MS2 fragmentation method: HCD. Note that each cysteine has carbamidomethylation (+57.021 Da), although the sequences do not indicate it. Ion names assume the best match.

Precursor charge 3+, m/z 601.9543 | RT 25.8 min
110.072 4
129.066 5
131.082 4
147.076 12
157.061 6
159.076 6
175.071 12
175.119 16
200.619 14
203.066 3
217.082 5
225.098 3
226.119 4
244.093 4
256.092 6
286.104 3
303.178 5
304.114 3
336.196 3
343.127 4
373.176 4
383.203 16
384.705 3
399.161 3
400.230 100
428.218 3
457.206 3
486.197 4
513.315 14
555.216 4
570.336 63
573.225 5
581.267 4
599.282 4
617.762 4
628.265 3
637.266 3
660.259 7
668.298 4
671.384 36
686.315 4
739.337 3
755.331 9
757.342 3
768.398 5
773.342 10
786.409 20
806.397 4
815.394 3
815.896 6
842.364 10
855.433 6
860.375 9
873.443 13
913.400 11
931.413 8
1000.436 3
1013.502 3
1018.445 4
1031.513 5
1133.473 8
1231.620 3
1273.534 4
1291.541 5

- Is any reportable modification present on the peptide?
  No, nothing to report.

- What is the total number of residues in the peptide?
  The peptide is 18 residues long.

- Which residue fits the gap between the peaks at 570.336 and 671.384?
  The distance between the peaks is 101.048, which fits the residue mass of threonine (T), 101.048.

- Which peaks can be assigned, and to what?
  110.07	immonium H
131.08	internal-SA-CO
147.08	a2
157.06	b2-H2O
159.08	internal-SA
175.07	b2
175.12	y1
200.62	y3++
203.07	internal-SD
217.08	internal-DT
225.10	internal-SH
226.12	internal-PQ
244.09	b3-H2O
286.10	internal-SDT-H2O
303.18	y2
304.11	internal-SDT
336.20	y6++
383.20	y3-NH3
384.71	y7-H2O++
399.16	internal-SSSH
400.23	y3
428.22	y8-H2O++
457.21	b10-H2O++
513.32	y4
555.22	b6-H2O
570.34	y5
573.23	b6
617.76	b13++
637.27	b14-H2O++
660.26	b7
671.38	y6
755.33	b8-H2O
768.40	y7-H2O
773.34	b8
786.41	y7
806.40	y16-H2O++
815.39	y16++
815.90	y16++ iso1
842.36	b9-H2O
855.43	y8-H2O
860.38	b9
873.44	y8
913.40	b10-H2O
931.41	b10
1000.44	b11-H2O
1013.50	y10-H2O
1018.45	b11
1031.51	y10
1133.47	b12
1231.62	y12
1273.53	b14-H2O
1291.54	b14

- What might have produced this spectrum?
  SSSSSHSLSASDTGLPQR (prob. 99%)

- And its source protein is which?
  3-phosphoinositide-dependent protein kinase 1 (PDPK1, O15530), residues 390 to 407.

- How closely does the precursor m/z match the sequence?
  The theoretical m/z is 601.9538, which gives an error of +0.9 ppm.